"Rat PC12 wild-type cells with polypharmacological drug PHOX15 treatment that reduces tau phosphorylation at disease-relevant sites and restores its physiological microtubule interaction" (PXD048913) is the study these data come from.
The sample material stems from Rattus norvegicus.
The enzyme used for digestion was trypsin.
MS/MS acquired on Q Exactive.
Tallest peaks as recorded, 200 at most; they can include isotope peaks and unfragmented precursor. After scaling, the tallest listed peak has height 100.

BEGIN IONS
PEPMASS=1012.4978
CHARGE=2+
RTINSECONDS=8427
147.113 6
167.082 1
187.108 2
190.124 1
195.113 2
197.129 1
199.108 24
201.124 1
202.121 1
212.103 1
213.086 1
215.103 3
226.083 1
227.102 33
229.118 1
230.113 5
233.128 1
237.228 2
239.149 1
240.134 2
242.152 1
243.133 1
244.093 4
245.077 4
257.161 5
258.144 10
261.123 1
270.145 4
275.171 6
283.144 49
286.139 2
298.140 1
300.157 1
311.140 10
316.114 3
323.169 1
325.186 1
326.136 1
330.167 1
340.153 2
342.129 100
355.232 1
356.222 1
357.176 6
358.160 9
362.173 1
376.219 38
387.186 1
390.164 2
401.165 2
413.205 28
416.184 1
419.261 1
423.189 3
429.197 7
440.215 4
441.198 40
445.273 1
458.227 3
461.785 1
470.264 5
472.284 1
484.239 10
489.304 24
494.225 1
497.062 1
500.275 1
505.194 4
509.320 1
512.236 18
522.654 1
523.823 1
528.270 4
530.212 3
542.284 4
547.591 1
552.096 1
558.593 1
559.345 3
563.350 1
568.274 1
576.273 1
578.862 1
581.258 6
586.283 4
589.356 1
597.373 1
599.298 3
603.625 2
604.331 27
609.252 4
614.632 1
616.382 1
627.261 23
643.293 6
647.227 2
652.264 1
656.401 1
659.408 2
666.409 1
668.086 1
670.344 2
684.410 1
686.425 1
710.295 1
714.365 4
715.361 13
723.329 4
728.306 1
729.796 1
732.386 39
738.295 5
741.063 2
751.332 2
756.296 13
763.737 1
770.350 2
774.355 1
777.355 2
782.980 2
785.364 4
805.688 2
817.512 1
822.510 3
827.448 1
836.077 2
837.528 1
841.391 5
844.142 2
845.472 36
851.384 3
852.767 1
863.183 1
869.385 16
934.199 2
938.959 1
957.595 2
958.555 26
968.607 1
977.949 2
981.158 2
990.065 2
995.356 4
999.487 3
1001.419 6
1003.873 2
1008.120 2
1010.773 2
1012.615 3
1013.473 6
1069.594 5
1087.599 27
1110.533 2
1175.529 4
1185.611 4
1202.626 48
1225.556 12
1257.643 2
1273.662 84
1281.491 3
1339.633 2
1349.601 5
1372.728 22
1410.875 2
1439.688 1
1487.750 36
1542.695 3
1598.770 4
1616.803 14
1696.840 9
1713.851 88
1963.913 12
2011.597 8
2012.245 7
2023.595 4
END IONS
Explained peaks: 147.113 -> y1; 275.171 -> y2; 376.219 -> y3; 489.304 -> y4; 604.331 -> y5; 732.386 -> y6; 845.472 -> y7; 958.555 -> y8; 1087.599 -> y9; 1202.626 -> y10; 1273.662 -> y11; 1372.728 -> y12; 1487.750 -> y13; 1616.803 -> y14; 1713.851 -> y15; 938.959 -> y16++; 311.140 -> b2; 652.264 -> b5; 751.332 -> b6; 257.161 -> y2-H2O; 258.144 -> y2-NH3; 715.361 -> y6-NH3; 1069.594 -> y9-H2O; 1185.611 -> y10-NH3; 1696.840 -> y15-NH3; 283.144 -> a2; 187.108 -> int(DV-CO); 199.108 -> int(PE-CO); 201.124 -> int(DI-CO); 212.103 -> int(TQ-H2O); 215.103 -> int(DV); 227.102 -> int(PE); 229.118 -> int(DI); 230.113 -> int(TQ); 233.128 -> int(YP-CO); 242.152 -> int(IQ); 243.133 -> int(EL); 244.093 -> int(QD); 245.077 -> int(ED); 261.123 -> int(YP); 286.139 -> int(DVA); 316.114 -> int(ADE); 330.167 -> int(DIT); 340.153 -> int(DEL-H2O); 342.129 -> int(PED); 355.232 -> int(LIQ); 357.176 -> int(IQD); 358.160 -> int(DEL); 390.164 -> int(YPE); 401.165 -> int(DVAD); 429.197 -> int(ADEL); 441.198 -> int(PEDV); 458.227 -> int(QDIT); 470.264 -> int(LIQD); 505.194 -> int(YPED); 512.236 -> int(PEDVA); 627.261 -> int(PEDVAD)
Plausible peptides:
1. FYPEDVADELIQDITQK (99%)
Formula: C91H138N20O32 | Monoisotopic mass: 2022.9786 Da | Precursor error: +1.2 ppm | Share of listed intensity explained: 74% | Measured neutral mass: 2022.981 Da | Residues the ladder does not order: none